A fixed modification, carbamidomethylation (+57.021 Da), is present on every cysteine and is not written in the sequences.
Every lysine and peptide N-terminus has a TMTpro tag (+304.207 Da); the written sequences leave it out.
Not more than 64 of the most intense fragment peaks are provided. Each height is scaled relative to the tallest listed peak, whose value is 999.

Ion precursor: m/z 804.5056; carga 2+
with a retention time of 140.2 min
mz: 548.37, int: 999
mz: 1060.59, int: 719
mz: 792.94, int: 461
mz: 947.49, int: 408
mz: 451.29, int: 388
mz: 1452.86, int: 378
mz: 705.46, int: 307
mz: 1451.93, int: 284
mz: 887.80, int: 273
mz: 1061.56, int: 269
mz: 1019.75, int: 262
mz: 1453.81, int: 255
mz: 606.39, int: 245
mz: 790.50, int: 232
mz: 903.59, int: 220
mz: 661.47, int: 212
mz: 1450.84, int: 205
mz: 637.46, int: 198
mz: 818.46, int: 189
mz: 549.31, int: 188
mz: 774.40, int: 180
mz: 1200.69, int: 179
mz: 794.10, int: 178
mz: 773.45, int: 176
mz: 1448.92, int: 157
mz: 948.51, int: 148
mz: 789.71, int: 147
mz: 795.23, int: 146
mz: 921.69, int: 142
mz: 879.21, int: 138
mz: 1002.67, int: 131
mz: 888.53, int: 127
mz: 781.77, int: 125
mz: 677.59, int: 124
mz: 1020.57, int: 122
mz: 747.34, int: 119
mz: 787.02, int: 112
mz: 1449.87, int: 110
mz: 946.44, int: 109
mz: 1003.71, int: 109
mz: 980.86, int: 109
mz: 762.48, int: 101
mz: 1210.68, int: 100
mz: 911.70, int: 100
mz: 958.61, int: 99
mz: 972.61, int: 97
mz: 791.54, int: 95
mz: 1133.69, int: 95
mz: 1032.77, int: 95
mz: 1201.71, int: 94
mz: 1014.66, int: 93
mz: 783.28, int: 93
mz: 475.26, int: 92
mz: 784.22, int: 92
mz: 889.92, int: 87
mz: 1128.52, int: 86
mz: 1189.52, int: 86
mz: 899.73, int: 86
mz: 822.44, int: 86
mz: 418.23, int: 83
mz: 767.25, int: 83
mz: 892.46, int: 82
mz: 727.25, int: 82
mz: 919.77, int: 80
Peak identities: 451.29: y1, 548.37: y2, 661.47: y3, 790.50: y4, 903.59: y5, 1002.67: y6, 1133.69: y7, 475.26: b2, 606.39: b3, 705.46: b4, 818.46: b5, 947.49: b6, 1060.59: b7, 773.45: y4-NH3, 549.31: y2 13C, 791.54: y4 13C, 948.51: b6 13C, 1061.56: b7 13C
Potential peptides:
1. GLMVLELPK - almost certain, 99%
Precursor error: -0.7 ppm
Matched intensity: 44%
Backbone bonds with an ion: 7 of 8
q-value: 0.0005
Protein: Nuclear pore complex protein Nup88 (NUP88, Q99567)
Location: 130-138
Protein's organism: Homo sapiens
Precursor neutral mass: 1606.997 Da

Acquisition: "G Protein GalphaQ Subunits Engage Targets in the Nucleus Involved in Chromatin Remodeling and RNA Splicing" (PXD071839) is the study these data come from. The sample material stems from Homo sapiens. Conditions of this sample: strain: HEK293A; material: cells; extract: streptavidin pulldown of biotinylated proteins; multiplexed conditions: Galphaq(Q209L)-TurboID, Galphaq(wild type)-TurboID, TurboID-CaaX control. Enzyme: trypsin. MS2 spectra: CID, acquired on Orbitrap Fusion. Fragment masses are of low resolution, good to about 0.5 m/z.